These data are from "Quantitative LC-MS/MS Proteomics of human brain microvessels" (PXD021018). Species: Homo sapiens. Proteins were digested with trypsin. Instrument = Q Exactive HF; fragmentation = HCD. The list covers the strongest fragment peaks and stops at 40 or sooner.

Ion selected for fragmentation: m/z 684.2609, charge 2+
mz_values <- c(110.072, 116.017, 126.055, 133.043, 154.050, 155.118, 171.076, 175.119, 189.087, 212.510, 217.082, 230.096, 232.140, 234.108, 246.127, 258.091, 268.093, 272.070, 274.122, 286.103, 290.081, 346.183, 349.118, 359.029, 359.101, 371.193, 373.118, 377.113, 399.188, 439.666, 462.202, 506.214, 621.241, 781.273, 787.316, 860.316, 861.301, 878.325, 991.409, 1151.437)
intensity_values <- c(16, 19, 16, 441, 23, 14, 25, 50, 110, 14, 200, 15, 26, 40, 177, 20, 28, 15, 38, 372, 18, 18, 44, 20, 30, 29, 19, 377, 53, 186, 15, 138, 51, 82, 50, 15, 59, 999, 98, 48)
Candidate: SEC(cam)LPC(cam)DC(cam)NGR (confidence 99%)
Formula: C50H82N18O21S3; Share of listed intensity explained: 82%; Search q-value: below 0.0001; Protein: Laminin subunit gamma-1 (LAMC1, P11047); Neutral mass: 1366.507 Da; Residues the ladder does not order: S1-E2
Fragment annotation: [(133.043, "imm C(cam)"), (175.119, "y_1"), (189.087, "a_2"), (217.082, "b_2"), (230.096, "int PC(cam)-CO"), (232.140, "y_2"), (246.127, "int C(cam)L-CO"), (258.091, "int PC(cam)"), (272.070, "int EC(cam)-H2O"), (274.122, "int C(cam)L"), (290.081, "int EC(cam)"), (346.183, "y_3"), (349.118, "a_3"), (359.101, "b_3-H2O"), (373.118, "int PC(cam)D"), (377.113, "b_3"), (439.666, "y_7^2"), (506.214, "y_4"), (621.241, "y_5"), (781.273, "y_6"), (860.316, "y_7-H2O"), (861.301, "y_7-NH3"), (878.325, "y_7"), (991.409, "y_8"), (1151.437, "y_9")]